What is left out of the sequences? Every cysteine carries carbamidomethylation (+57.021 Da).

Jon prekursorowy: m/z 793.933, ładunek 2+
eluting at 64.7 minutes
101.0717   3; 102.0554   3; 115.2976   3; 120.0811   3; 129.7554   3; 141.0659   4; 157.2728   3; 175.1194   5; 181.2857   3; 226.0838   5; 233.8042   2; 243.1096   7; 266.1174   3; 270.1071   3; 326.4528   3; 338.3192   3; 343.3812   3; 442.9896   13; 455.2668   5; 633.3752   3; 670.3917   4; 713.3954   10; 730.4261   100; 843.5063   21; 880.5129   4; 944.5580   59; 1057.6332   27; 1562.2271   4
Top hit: ASENQLTLPPFLTR
Match probability: 0.90
Competing matches: none found
Mods: none
Theoretical neutral mass: 1585.8464 Da
Matched intensity: 82%
Bond coverage: 6 of 13
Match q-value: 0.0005
From protein: Uncharacterized protein (HMPREF9195_01225, A0AA87TEY5)
Position in protein: 91-104
Neutral mass: 1585.851 Da
Fragment matches:
101.0717   3 "immonium Q"; 102.0554   3 "immonium E"; 115.2976   3 "unassigned"; 120.0811   3 "immonium F"; 129.7554   3 "unassigned"; 141.0659   4 "b2-H2O"; 157.2728   3 "unassigned"; 175.1194   5 "y1"; 181.2857   3 "unassigned"; 226.0838   5 "unassigned"; 233.8042   2 "unassigned"; 243.1096   7 "int. NQ"; 266.1174   3 "unassigned"; 270.1071   3 "b3-H2O"; 326.4528   3 "unassigned"; 338.3192   3 "unassigned"; 343.3812   3 "unassigned"; 442.9896   13 "unassigned"; 455.2668   5 "int. LPPF"; 633.3752   3 "y5"; 670.3917   4 "unassigned"; 713.3954   10 "y6-NH3"; 730.4261   100 "y6"; 843.5063   21 "y7"; 880.5129   4 "unassigned"; 944.5580   59 "y8"; 1057.6332   27 "y9"; 1562.2271   4 "unassigned"

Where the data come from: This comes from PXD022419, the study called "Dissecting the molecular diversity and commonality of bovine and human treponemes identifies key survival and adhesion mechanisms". Recorded for this sample: material: cell pellet. enzyme=trypsin. Spectrometer: Q Exactive.